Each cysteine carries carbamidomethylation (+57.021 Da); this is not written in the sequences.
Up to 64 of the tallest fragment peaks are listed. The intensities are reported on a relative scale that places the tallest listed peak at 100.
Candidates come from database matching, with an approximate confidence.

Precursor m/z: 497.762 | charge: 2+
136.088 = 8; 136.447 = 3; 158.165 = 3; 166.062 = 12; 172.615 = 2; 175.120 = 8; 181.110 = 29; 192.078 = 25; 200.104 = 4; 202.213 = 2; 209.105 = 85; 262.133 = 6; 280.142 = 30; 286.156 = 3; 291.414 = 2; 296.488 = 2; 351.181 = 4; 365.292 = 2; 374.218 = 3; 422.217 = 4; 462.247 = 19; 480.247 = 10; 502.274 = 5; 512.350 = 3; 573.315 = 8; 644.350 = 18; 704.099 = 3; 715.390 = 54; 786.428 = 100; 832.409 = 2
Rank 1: AHAAAAQAQR
Conf.: almost certain, 99%
PTMs: none | Elemental formula: C40H67N17O13 | Cleavages seen: 8 of 9 | Neutral mass: 993.509 Da | Order not shown by the fragments: A8-Q9
Annotation: 175.120 y1; 181.110 a2; 200.104 internal-AQ; 209.105 b2; 262.133 b3-H2O; 280.142 b3; 286.156 y2-NH3; 351.181 b4; 374.218 y3; 422.217 b5; 462.247 y9^2+; 502.274 y4; 573.315 y5; 644.350 y6; 715.390 y7; 786.428 y8

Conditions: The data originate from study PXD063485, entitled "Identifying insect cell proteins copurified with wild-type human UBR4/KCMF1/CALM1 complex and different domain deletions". Taxonomy: Trichoplusia ni. Experimental condition: strain: High Five cells; material: purified recombinant human UBR4/KCMF1/CALM1 complex with copurified insect proteins; extract: HisTrap affinity and size-exclusion purification. The proteins were cleaved with trypsin. Instrument and fragmentation method: Orbitrap Exploris 480, HCD.